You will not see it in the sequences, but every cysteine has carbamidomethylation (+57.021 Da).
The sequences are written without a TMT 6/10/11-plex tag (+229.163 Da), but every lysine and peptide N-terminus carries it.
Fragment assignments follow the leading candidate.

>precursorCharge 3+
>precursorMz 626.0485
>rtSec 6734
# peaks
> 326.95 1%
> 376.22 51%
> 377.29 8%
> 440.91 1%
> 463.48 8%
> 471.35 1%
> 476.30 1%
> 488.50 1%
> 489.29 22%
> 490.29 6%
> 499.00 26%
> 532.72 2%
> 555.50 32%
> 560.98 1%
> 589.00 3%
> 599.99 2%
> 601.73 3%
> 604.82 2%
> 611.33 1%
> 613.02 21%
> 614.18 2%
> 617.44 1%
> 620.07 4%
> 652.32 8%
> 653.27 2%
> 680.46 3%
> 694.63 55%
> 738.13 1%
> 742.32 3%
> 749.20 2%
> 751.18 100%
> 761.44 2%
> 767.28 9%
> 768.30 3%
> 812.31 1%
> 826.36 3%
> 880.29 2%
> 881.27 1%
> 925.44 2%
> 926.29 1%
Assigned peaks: y1 +K = 376.22 | y2 +L = 489.29 | y3 +Y = 652.32 | b6 = 925.44 | b6 2+ = 463.48 | b7 2+ +A = 499.00 | b8 2+ +L = 555.50 | b9 2+ +D = 613.02 | b10 2+ +Y = 694.63 | b11 2+ +L = 751.18 | y4 or y11 2+ = 767.28 | precursor-H2O 3+ = 620.07 | y1 isotope = 377.29 | y2 isotope = 490.29 | y3 isotope = 653.27 | b6 isotope = 926.29
Top hit: LQNVQIALDYLK
P(correct): 0.99
PTMs: only the fixed ones | Molecular formula: C81[13C]8H148N18[15N]2O23 | Theoretical neutral mass: 1875.1235 Da | Precursor error: +0.1 ppm | Intensity explained: 89% | Cleavages seen: 6 of 11 | Protein: Dystonin (Dst, Q91ZU6) | Protein positions: 93-104 | Observed mass: 1875.124 Da

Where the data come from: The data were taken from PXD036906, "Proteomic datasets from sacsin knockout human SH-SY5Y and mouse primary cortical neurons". Taxon: Mus musculus. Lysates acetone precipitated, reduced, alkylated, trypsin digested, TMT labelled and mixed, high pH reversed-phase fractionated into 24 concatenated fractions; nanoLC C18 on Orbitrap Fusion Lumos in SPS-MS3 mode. The proteins underwent trypsin digestion. Fragmented by CID. Low-resolution MS/MS; allow 0.5 m/z on fragment masses.